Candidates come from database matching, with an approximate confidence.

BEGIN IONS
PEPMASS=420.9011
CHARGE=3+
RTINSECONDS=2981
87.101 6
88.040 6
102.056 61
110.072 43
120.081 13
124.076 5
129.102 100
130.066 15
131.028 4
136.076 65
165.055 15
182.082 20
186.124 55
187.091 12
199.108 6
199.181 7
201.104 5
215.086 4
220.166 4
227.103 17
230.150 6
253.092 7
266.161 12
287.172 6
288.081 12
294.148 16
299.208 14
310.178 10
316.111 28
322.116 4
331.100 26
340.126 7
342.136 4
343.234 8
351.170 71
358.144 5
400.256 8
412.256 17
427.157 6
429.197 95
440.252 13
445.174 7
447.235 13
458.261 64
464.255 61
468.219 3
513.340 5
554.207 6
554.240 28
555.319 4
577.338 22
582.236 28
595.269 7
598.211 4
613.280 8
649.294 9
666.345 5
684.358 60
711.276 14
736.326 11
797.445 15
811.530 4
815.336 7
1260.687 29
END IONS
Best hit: KTIDPELLGKM(+15.99), secure, 99%
Chemical formula: C55H97N13O18S; Calculated monoisotopic mass: 1259.6795 Da; Mass error: +1.5 ppm; Cleavages seen: 8 of 10; From protein: N-acetylglucosamine-6-sulfatase (GNS, P15586); Protein positions: 493-503; Organism: Homo sapiens; Precursor neutral mass: 1259.681 Da
Assigned peaks: {"88.040": "imm(D)", "102.056": "imm(E)", "230.150": "b2", "287.172": "y3-CH4SO", "294.148": "y2", "299.208": "int. LGK", "343.234": "b3", "351.170": "y3", "400.256": "y4-CH4SO", "440.252": "b4-H2O", "458.261": "b4", "464.255": "y4", "513.340": "y5-CH4SO", "555.319": "b5", "577.338": "y5", "666.345": "b6-H2O", "684.358": "b6", "797.445": "b7", "1260.687": "precursor"}

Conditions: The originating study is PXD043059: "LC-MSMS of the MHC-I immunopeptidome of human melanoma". The sample material stems from Homo sapiens. Conditions of this sample: extract: MHC class I immunoprecipitated peptides. Enzyme field: none; sample not digested. These spectra were measured on orbitrap.